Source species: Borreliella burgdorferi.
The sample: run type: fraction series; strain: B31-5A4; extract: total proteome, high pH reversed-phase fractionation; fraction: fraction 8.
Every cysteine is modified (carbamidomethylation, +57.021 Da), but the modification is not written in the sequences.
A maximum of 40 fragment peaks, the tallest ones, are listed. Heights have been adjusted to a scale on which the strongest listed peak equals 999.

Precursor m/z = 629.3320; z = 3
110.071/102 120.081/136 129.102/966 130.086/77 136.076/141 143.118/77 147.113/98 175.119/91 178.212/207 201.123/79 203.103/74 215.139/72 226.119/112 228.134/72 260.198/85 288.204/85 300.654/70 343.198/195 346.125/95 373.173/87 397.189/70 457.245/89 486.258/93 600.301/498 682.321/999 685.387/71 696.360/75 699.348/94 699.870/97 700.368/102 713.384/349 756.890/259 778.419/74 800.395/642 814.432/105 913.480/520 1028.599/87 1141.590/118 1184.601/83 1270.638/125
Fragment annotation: no ion series assigned
Putative peptide: no peptide assigned
Observed mass: 1884.974 Da